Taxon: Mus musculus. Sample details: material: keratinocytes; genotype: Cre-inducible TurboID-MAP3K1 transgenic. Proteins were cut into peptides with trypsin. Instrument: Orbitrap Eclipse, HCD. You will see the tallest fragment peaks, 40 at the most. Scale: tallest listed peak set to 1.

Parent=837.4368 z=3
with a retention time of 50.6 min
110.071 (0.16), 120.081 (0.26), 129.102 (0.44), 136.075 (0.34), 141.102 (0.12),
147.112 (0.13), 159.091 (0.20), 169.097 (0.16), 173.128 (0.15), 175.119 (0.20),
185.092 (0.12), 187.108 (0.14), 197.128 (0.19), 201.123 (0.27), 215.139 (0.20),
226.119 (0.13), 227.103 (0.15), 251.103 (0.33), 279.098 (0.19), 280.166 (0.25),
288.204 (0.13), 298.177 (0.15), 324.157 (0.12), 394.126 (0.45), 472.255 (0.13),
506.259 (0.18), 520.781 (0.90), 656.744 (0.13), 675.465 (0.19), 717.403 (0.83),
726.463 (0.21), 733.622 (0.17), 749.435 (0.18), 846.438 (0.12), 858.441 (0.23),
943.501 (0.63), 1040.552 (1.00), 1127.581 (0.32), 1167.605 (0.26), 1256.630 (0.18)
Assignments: 175.119 (y1 +R) | 717.403 (y7) | 846.438 (y8 +E) | 943.501 (y9 +P) | 472.255 (y9 2+) | 1040.552 (y10 +P) | 520.781 (y10 2+) | 1127.581 (y11 +S) | 1256.630 (y12 +E) | 858.441 (b8) | 169.097 (internal-VS-H2O) | 173.128 (internal-VT-CO) | 185.092 (internal-SP) | 187.108 (internal-VS) | 197.128 (internal-VP) | 201.123 (internal-VT) | 226.119 (internal-PGA) | 227.103 (internal-PE) | 280.166 (internal-PVT-H2O) | 298.177 (internal-PVT) | 324.157 (internal-PPE) | 120.081 (imm F)
Rank 1: LAEC(cam)VSVVPVTVESPPEPGAVAFR
ID confidence: 0.90
Lower-ranked matches: none
Theoretical neutral mass: 2509.2887 Da; Intensity explained: 62%; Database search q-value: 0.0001